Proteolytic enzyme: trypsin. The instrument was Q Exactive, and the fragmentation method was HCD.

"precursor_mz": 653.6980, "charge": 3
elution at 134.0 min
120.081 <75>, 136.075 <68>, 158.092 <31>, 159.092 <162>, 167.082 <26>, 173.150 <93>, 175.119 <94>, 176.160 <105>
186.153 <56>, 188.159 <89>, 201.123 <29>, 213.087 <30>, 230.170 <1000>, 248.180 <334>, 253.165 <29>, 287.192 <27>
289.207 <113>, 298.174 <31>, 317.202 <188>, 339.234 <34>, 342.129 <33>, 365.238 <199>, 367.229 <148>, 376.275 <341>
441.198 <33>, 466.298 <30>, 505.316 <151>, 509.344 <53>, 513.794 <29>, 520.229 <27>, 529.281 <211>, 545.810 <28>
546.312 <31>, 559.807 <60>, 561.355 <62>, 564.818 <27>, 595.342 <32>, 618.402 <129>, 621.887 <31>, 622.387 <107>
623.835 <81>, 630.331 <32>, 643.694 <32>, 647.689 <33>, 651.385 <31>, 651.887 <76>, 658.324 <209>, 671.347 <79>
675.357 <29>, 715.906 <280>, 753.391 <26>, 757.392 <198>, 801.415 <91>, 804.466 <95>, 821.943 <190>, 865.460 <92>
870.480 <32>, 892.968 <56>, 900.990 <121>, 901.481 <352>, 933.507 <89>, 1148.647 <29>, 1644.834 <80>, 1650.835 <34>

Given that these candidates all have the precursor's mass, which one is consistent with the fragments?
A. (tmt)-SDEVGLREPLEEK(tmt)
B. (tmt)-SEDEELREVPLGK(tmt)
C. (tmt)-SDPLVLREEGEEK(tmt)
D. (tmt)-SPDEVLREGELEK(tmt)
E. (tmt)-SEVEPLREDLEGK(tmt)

Option D.

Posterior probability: 99%
Peaks accounted for: tag ion at 230.17, y1 at 376.28, y10^2 at 715.91, b3 at 529.28, b4 at 658.32, b5 at 757.39, y12^2 at 821.94, b1 at 317.20, y2 at 505.32, y3 at 618.40, a1 at 289.21, y5 at 804.47, y6 at 933.51, b10^2 at 671.35, int(PDEV) at 441.20, precursor-18^3 at 647.69, int(PDE) at 342.13, b6 at 870.48, a4 at 630.33, y9^2 at 651.39, y2^2 at 253.17, b7^2 at 513.79